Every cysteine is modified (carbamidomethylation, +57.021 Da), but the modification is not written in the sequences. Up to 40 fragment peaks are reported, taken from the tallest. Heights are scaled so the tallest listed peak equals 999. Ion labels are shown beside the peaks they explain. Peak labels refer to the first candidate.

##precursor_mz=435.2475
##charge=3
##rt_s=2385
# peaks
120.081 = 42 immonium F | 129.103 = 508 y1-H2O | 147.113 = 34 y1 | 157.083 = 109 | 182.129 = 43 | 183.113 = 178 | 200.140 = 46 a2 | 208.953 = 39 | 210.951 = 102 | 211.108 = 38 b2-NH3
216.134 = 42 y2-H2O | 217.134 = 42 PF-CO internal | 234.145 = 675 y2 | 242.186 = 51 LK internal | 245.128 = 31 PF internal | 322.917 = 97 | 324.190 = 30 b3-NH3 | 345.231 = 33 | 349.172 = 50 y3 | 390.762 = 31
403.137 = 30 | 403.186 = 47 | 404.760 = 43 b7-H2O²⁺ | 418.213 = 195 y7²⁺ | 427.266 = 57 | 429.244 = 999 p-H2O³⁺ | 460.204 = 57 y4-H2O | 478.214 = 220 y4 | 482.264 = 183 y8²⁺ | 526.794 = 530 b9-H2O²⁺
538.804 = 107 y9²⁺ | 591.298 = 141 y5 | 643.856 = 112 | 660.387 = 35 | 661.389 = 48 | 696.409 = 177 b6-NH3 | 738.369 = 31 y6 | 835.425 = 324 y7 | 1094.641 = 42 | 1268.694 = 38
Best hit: QVLKPFLEDSK, probability 0.99
Modifications: none; Backbone bonds with an ion: 9 of 10; From protein: Large ribosomal subunit protein uL10m (MRPL10, Q7Z7H8); Residues: 129-139; Precursor neutral mass: 1302.721 Da; Residues whose order the peaks leave open: Q1-V2

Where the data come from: Organism: Homo sapiens. MS2 fragmentation method: HCD.